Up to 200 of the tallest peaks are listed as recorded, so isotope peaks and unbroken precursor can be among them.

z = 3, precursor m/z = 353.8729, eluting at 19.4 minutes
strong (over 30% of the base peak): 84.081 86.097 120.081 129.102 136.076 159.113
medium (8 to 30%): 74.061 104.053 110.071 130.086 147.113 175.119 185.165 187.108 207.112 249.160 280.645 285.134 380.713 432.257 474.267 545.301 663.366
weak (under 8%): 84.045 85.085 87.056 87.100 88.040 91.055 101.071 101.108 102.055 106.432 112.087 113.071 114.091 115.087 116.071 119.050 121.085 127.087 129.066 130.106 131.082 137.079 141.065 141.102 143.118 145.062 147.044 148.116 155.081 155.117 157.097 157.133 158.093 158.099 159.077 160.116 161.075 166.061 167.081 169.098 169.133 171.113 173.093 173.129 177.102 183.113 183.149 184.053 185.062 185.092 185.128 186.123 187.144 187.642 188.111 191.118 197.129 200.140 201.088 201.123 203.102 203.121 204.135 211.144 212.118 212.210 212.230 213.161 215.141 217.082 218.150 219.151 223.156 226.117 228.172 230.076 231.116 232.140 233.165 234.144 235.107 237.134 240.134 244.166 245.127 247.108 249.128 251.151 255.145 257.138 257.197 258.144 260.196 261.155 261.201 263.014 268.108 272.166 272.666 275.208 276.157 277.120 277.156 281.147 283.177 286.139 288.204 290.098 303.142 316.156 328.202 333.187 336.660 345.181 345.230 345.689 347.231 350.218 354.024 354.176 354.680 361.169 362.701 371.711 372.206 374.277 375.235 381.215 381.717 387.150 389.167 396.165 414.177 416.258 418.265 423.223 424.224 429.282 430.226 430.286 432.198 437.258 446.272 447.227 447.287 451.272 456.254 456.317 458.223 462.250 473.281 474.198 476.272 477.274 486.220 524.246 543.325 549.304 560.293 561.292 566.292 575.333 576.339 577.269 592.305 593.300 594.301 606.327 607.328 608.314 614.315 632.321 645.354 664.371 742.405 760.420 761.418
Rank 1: SVIPSSDVKK [confident]
Modifications: none; Elemental formula: C46H82N12O16; Calculated mass: 1058.5972 Da; Error: -0.3 ppm; Share of listed intensity explained: 43%
Fragment ions: 74.06 -> y1++; 84.08 -> immonium K-NH3; 85.09 -> immonium K-NH3 M+1; 86.10 -> immonium L/I; 87.10 -> immonium L/I M+1; 88.04 -> immonium D; 101.11 -> immonium K; 129.10 -> y1-H2O; 130.09 -> y1-NH3; 130.11 -> y1-H2O M+1; 147.11 -> y1; 148.12 -> y1 M+1; 159.11 -> a2; 160.12 -> a2 M+1; 169.10 -> b2-H2O; 187.11 -> b2; 187.64 -> y3++; 188.11 -> b2 M+1; 257.20 -> y2-H2O; 275.21 -> y2; 290.10 -> int SSD; 371.71 -> y7-H2O++; 374.28 -> y3; 380.71 -> y7++; 381.22 -> y7++ M+1; 381.72 -> y7++ M+2; 387.15 -> int PSSD; 389.17 -> int SSDV; 430.23 -> int SDVK; 437.26 -> y8++; 486.22 -> int PSSDV; 576.34 -> y5; 614.32 -> int PSSDVK; 645.35 -> y6-H2O; 663.37 -> y6; 664.37 -> y6 M+1; 742.41 -> y7-H2O; 760.42 -> y7; 761.42 -> y7 M+1

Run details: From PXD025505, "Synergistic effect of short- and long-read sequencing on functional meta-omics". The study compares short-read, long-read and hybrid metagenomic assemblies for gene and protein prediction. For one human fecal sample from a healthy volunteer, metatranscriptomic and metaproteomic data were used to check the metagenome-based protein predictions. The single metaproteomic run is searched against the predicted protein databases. Experimental condition: organism: human gut metagenome; material: feces; clinical group: healthy; extract: protein fraction from sequential DNA/RNA/protein extraction, in-gel tryptic digest. The protein sample was treated with trypsin for digestion. Instrument for these spectra: Q Exactive HF.